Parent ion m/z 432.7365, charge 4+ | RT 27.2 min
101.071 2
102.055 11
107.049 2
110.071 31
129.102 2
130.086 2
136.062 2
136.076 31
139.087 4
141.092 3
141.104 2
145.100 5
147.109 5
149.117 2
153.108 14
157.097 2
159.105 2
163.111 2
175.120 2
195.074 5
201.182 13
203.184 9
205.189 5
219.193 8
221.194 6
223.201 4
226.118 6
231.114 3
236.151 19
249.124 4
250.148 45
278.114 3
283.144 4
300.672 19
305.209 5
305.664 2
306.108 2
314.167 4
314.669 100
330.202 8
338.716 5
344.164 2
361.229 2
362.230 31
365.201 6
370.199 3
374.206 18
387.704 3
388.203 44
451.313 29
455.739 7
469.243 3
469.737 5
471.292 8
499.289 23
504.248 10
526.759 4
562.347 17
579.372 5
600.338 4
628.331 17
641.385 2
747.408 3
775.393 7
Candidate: (itraq8)-GHEFYNPQK(itraq8)
Confidence: very strong
Modifications: an iTRAQ 8-plex tag on the N-terminus and an iTRAQ 8-plex tag on K9
Chemical formula: C65[13C]14H118N20[15N]2O21
Calculated mass: 1726.9252 Da
Backbone bonds with an ion: 8 of 8
From protein: Rae1 protein homolog (RAE1, A0A8C2NXI1)
Position in protein: 426-434
Neutral mass: 1726.917 Da
Peak labels: b3(2+) = 314.67 | b2(2+) = 250.15 | b4(2+) = 388.20 | imm(Y) = 136.08 | b1 = 362.23 | imm(H) = 110.07 | y1 = 451.31 | b2 = 499.29 | y2-NH3 = 562.35 | b3 = 628.33 | imm(E) = 102.06 | a2 = 471.29 | y3-NH3(2+) = 330.20 | b4 = 775.39 | internal PQ = 226.12 | b5(2+) = 469.74 | y3(2+) = 338.72 | y2 = 579.37 | cleaved tag = 305.21 | b6(2+) = 526.76 | a3 = 600.34 | a4 = 747.41 | imm(Q) = 101.07 | b3-H2O(2+) = 305.66

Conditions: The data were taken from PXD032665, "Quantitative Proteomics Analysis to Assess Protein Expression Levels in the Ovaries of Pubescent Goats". Sample origin: Capra hircus. Experimental condition: strain: Anhui white goat; material: ovary; itraq mix: prepubertal and pubertal ovaries. Protein cleavage by trypsin. The mass spectrometer used for acquisition was Q Exactive HF.